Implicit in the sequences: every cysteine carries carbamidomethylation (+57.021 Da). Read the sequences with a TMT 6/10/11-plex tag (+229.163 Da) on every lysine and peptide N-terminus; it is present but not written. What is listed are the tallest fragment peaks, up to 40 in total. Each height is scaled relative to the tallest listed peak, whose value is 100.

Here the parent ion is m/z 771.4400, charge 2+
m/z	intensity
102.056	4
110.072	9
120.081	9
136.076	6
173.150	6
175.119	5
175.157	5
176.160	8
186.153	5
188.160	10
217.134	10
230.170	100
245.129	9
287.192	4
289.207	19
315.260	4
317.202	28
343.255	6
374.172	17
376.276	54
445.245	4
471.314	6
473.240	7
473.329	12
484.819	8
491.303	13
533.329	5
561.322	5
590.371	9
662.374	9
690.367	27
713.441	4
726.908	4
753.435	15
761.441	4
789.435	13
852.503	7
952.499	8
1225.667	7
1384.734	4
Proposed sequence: SPFEVYVDK [very high, 99%]
Formula: C67[13C]8H114N12[15N]2O20 | Mass error: +7.2 ppm | Explained intensity: 79% | Cleavages seen: 7 of 8 | Protein's organism: Mus musculus | Stretches of unproven order: P2-F3
Marked peaks: 230.170 (tag ion), 376.276 (y1), 317.202 (b1), 690.367 (b4), 289.207 (a1), 374.172 (PFE internal), 753.435 (y4), 789.435 (b5), 491.303 (y2), 217.134 (PF-CO internal), 245.129 (PF internal), 662.374 (a4), 590.371 (y3), 120.081 (Imm-F), 952.499 (b6), 852.503 (y5), 1225.667 (y8), 473.240 (PFEV internal), 136.076 (Imm-Y), 561.322 (b3), 533.329 (a3), 102.056 (Imm-E), 761.441 (a5)

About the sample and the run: Derived from Mus musculus. Sample details: material: skeletal muscle. The proteins were cleaved with trypsin. Source instrument: Q Exactive HF.